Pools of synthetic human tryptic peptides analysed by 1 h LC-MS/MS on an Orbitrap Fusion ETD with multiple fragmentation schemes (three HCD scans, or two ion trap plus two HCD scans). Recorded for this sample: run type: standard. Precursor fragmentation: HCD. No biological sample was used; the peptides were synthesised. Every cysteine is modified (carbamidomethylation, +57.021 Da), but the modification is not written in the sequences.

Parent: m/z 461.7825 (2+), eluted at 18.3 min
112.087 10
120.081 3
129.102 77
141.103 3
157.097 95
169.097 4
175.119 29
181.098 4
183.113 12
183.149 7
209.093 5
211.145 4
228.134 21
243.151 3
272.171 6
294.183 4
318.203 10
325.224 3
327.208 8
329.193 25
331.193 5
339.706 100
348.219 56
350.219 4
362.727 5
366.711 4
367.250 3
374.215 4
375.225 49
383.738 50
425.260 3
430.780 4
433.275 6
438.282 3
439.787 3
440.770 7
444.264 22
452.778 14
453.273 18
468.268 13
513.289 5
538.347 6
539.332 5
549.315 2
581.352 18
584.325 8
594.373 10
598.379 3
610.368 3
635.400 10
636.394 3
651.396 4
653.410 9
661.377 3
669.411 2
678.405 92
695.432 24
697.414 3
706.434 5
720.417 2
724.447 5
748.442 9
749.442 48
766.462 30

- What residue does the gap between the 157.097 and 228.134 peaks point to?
  The residue mass of alanine (A) is 71.037, which matches the gap of 71.037.

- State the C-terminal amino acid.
  Residue: arginine (R).

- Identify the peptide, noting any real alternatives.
  GVAPLRGPR (prob. 0.99)

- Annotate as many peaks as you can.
  175.119: y1
272.171: y2
329.193: y3
243.151: y4++
598.379: y5
695.432: y6
348.219: y6++
766.462: y7
383.738: y7++
433.275: y8++
157.097: b2
228.134: b3
594.373: b6
651.396: b7
748.442: b8
468.268: y4-NH3
581.352: y5-NH3
678.405: y6-NH3
339.706: y6-NH3++
749.442: y7-NH3
375.225: y7-NH3++
129.102: a2
452.778: prec-H2O++
453.273: prec-NH3++
141.103: int. AP-CO
169.097: int. AP
183.149: int. PL-CO
211.145: int. PL
438.282: int. APLR
112.087: immonium R-NH3

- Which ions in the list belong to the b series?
  b2, b3, b6, b7 and b8.

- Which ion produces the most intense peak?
  m/z 339.706 is assigned as y6-NH3++, that is, the last 6 residues (PLRGPR), charge 2+ after loss of ammonia.

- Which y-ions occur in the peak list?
  y1, y2, y3, y4, y5, y6, y7 and y8.